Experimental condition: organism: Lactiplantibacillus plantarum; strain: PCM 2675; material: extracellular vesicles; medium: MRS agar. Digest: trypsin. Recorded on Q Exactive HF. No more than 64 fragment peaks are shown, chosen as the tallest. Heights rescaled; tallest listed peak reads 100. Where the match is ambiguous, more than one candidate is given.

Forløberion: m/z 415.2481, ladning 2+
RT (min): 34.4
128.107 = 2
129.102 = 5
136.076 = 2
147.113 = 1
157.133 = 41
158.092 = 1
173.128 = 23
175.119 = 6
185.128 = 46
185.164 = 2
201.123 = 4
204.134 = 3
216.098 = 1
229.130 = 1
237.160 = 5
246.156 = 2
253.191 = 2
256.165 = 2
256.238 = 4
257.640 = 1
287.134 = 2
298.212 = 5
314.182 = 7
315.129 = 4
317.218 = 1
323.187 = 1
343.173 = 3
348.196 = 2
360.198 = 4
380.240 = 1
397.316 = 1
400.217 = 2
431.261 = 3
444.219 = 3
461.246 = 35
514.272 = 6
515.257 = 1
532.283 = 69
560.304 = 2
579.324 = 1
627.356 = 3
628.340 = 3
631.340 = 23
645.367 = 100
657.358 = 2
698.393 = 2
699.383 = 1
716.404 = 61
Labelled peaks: 175.119 [y1], 246.156 [y2], 360.198 [y3], 461.246 [y4], 532.283 [y5], 645.367 [y6], 323.187 [y6²⁺], 716.404 [y7], 185.128 [b2], 298.212 [b3], 158.092 [y1-NH3], 229.130 [y2-NH3], 343.173 [y3-NH3], 444.219 [y4-NH3], 514.272 [y5-H2O], 515.257 [y5-NH3], 257.640 [y5-H2O²⁺], 627.356 [y6-H2O], 628.340 [y6-NH3], 314.182 [y6-H2O²⁺], 698.393 [y7-H2O], 699.383 [y7-NH3], 157.133 [a2], 216.098 [internal TN], 256.165 [internal ALA], 287.134 [internal ATN], 400.217 [internal LATN]
Possible identities: {"IALATNAR": "99%"}
Modifications: none | Precursor mass error: -0.1 ppm | Bonds covered: 7 of 7 | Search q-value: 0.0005 | Residues the ladder does not order: none